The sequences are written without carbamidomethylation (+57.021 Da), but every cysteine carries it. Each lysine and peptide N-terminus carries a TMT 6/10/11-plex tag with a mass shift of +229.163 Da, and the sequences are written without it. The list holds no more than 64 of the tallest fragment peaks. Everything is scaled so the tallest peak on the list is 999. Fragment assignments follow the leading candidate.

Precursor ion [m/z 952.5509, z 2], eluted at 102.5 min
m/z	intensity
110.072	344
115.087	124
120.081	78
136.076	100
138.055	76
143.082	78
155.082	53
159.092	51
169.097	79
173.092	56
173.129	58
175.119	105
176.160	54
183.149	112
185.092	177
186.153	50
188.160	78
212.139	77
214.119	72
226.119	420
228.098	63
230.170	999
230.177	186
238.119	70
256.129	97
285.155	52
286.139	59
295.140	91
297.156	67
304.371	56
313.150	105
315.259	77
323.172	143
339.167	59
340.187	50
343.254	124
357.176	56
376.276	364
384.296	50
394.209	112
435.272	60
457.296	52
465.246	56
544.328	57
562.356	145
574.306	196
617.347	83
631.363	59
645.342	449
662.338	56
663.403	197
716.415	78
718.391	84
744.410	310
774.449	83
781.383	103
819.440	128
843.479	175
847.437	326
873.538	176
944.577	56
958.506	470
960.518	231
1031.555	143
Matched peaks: 376.276 [y1] | 562.356 [y2] | 663.403 [y3] | 873.538 [y5] | 944.577 [y6] | 343.254 [b1] | 457.296 [b2] | 544.328 [b3] | 631.363 [b4] | 718.391 [b5] | 847.437 [b6] | 960.518 [b7] | 1031.555 [b8] | 315.259 [a1] | 819.440 [a6] | 159.092 [W immonium] | 230.170 [whole tag]
Best match: LNSSSELAPITWK, 0.99
Elemental formula: C81[13C]8H144N18[15N]2O25
Calculated mass: 1903.0821 Da
Error: +2.7 ppm
Backbone bonds with an ion: 11 of 12
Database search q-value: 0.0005
Species: Homo sapiens
Precursor neutral mass: 1903.087 Da

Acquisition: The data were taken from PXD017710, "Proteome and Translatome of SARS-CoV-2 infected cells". Organism: Homo sapiens. Sample conditions: run type: fraction series; material: cells; fraction: 7. Protease for the digest: trypsin. Mass spectrometer Q Exactive HF, fragmentation HCD.